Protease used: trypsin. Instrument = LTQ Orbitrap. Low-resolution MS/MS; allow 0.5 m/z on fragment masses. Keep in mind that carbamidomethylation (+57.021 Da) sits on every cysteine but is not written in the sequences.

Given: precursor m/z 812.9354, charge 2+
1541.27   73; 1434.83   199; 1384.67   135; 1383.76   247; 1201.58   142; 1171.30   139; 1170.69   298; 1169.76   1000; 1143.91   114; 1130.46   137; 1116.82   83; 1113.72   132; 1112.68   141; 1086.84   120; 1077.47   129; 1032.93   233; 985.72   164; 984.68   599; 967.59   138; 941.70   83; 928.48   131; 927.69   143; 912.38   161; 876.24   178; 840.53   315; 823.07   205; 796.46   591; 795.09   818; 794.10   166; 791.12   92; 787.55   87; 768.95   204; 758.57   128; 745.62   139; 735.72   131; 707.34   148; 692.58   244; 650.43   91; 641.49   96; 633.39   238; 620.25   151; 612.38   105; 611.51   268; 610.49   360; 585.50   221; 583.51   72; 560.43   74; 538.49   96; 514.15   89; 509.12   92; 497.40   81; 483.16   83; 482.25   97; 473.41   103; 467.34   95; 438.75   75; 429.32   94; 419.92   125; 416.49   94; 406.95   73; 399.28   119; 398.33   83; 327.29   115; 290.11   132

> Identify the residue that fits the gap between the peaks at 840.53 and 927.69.
The gap equals 87.16 and corresponds to serine (S), which has a residue mass of 87.03.

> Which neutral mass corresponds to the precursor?
The value is 1623.856 Da, the product of (m/z − 1.00728) and 2.

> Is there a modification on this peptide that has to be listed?
No, nothing to report.

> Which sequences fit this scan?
{"KITIGQGSTEKGYSR": 0.99}

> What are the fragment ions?
482.25: y4
610.49: y5
840.53: y7
927.69: y8
984.68: y9
1112.68: y10
1169.76: y11
585.50: y11++
1383.76: y13
692.58: y13++
641.49: b6
1143.91: b11
967.59: y9-NH3
985.72: y9 M+1
1170.69: y11 M+1
1384.67: y13 M+1

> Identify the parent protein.
Monofunctional C1-tetrahydrofolate synthase, mitochondrial (Mthfd1l, Q3V3R1), residues 585 to 599.

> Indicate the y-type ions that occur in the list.
y4, y5, y7, y8, y9, y10, y11 and y13.